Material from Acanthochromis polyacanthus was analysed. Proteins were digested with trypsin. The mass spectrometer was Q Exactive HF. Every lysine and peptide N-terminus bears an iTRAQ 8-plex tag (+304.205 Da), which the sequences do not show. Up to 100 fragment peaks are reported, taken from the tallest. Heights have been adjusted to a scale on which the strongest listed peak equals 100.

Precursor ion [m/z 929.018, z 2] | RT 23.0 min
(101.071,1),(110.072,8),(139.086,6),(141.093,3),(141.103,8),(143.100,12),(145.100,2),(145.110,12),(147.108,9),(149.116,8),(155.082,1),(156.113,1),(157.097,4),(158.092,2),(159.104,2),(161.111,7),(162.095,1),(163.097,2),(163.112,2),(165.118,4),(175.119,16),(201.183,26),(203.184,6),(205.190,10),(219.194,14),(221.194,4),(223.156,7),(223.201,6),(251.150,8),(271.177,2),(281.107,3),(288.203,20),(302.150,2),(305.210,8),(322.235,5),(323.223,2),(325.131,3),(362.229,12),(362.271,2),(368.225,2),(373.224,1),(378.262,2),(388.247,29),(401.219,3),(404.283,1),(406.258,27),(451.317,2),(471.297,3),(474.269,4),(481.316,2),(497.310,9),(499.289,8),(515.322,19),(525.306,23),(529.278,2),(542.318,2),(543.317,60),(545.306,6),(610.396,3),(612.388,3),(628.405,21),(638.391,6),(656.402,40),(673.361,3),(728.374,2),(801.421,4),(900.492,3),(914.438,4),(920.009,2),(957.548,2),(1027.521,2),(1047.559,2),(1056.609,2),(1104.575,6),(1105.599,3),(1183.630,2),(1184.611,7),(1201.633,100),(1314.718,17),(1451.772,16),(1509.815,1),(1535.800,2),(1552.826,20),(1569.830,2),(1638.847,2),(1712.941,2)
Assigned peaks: 101.071 = imm(Q), 110.072 = imm(H), 155.082 = int. PG, 158.092 = y1-NH3, 175.119 = y1, 223.156 = int. HL-CO, 251.150 = int. HL, 271.177 = y2-NH3, 288.203 = y2, 302.150 = int. PGF, 305.210 = tag ion, 378.262 = a1, 401.219 = y7++, 406.258 = b1, 474.269 = y4, 515.322 = a2, 525.306 = b2-H2O, 529.278 = int. PGFVQ, 543.317 = b2, 545.306 = y5, 628.405 = a3, 638.391 = b3-H2O, 656.402 = b3, 673.361 = y6, 801.421 = y7, 900.492 = y8, 920.009 = precursor-H2O++, 957.548 = b6, 1047.559 = y9, 1056.609 = b7, 1104.575 = y10, 1183.630 = y11-H2O, 1184.611 = y11-NH3, 1201.633 = y11, 1314.718 = y12, 1451.772 = y13, 1569.830 = b12
Leading candidate: THLPGFVQQAGELR
Confidence: high
Calculated monoisotopic mass: 1856.0211 Da
Bonds covered: 12 of 13
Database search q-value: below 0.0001
Organism: Acanthochromis polyacanthus
Order not fixed by the main ion series: G11-E12